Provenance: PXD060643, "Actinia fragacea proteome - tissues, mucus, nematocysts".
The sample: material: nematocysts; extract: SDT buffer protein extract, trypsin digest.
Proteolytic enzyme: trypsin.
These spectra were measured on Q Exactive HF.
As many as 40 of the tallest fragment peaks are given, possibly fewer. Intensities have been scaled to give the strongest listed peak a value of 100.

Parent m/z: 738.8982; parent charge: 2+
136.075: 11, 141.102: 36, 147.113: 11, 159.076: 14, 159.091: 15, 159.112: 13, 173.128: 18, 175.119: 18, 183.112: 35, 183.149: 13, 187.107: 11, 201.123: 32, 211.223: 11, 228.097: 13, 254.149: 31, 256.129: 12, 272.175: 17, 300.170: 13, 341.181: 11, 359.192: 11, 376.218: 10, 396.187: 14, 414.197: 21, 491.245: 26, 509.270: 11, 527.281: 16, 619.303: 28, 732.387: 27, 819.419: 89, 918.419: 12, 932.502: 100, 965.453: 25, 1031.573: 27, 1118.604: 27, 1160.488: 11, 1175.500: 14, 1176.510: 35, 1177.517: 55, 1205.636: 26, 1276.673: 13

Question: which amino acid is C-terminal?
Lysine (K).

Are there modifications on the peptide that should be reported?
Modifications to report: none.

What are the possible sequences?
LSASSVLSLQDQTK (very strong)

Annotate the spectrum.
147.11	y1
376.22	y3
491.25	y4
619.30	y5
732.39	y6
819.42	y7
932.50	y8
1031.57	y9
1118.60	y10
1205.64	y11
1276.67	y12
201.12	b2
359.19	b4
183.11	b2-H2O
254.15	b3-H2O
341.18	b4-H2O
527.28	b6-H2O
173.13	a2
159.08	internal SA
159.11	internal SV-CO
187.11	internal SV